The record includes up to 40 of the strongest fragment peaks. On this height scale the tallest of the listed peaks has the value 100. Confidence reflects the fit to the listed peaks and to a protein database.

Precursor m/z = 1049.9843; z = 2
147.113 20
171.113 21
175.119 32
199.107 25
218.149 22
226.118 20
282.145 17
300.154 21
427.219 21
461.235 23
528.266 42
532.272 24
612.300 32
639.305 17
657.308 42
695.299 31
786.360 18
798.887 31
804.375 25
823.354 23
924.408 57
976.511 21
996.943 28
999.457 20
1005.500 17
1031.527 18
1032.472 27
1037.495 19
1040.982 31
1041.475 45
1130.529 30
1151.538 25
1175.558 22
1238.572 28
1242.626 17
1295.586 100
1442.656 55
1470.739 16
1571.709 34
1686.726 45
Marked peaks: {"y1": 147.113, "y2": 218.149, "y4": 461.235, "y5": 532.272, "y6": 695.299, "y7": 823.354, "y8": 924.408, "y9": 1037.495, "y10": 1151.538, "y11": 1238.572, "y12": 1295.586, "y13": 1442.656, "y14": 1571.709, "y14^2": 786.360, "y15": 1686.726, "y18^2": 999.457, "b2": 199.107, "b3": 300.154, "b5": 528.266, "b6": 657.308, "b7": 804.375, "b11": 1175.558, "b3-H2O": 282.145, "a2": 171.113, "parent-H2O^2": 1040.982, "parent-NH3^2": 1041.475, "int PTLD": 427.219}
Ranked matches: {"TPTLDEFGSNLTQM[Dioxidation]ANEAK": 0.90}
Modifications: dioxidation on M14 | Chemical formula: C87H139N23O35S | Calculated mass: 2097.9525 Da | Precursor mass error: +0.8 ppm | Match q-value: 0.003 | Observed mass: 2097.954 Da

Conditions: Recorded for this sample: organism: Synechococcus; treatment: cyanophage infection. The protein sample was treated with trypsin for digestion. The measurements used Q Exactive as the mass spectrometer and HCD for fragmentation.